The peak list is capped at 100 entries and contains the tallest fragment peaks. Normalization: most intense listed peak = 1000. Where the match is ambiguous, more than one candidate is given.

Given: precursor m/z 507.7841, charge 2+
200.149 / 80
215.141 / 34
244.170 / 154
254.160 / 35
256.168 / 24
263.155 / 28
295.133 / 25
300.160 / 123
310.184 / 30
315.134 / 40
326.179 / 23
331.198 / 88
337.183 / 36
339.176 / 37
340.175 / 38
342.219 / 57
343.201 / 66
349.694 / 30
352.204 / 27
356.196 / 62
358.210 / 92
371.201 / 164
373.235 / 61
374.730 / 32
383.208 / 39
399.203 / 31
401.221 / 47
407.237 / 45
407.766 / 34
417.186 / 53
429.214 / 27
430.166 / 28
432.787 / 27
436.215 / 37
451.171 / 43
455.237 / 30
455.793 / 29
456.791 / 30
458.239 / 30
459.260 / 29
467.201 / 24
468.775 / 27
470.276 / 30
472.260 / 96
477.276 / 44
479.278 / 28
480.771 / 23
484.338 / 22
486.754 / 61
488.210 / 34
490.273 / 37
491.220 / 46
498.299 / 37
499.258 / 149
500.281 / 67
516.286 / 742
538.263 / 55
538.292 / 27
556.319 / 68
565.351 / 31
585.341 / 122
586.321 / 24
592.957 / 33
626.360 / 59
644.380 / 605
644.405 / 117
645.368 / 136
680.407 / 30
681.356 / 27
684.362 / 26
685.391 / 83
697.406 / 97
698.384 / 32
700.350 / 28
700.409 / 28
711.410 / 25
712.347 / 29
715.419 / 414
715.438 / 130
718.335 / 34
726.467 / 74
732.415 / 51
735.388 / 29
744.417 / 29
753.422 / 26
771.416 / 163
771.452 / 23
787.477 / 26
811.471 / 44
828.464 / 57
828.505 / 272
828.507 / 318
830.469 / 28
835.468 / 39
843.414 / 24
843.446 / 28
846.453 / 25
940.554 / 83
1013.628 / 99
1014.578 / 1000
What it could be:
1. GELAKGQSPK [0.99]
Mods: none
Calculated mass: 1013.5506 Da
Error: +3.0 ppm
Explained intensity: 44%
Bonds covered: 8 of 9
Precursor neutral mass: 1013.554 Da
Stretches of unproven order: P9-K10
Fragment annotation: 244.170 = y2 +PK; 331.198 = y3 +S; 459.260 = y4 +Q; 516.286 = y5 +G; 644.380 = y6 +K; 715.419 = y7 +A; 358.210 = y7^2; 828.505 = y8 +L; 479.278 = y9^2 +E; 300.160 = b3 +GEL; 371.201 = b4 +A; 556.319 = b6 +KG; 684.362 = b7 +Q; 771.416 = b8 +S; 499.258 = y5-NH3; 626.360 = y6-H2O; 697.406 = y7-H2O; 698.384 = y7-NH3; 349.694 = y7-NH3^2; 811.471 = y8-NH3; 470.276 = y9-H2O^2; 538.292 = b6-H2O; 343.201 = a4; 401.221 = int(KGQS)

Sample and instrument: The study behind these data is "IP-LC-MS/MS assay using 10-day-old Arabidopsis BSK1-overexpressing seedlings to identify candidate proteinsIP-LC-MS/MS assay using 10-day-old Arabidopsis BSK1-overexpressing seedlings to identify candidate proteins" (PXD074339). Taxon: Arabidopsis thaliana. Conditions of this sample: material: seedlings; time: 10 days; extract: anti-GFP immunoprecipitation. Protease: trypsin. The mass spectrometer used was timsTOF Pro, with CID as the fragmentation method.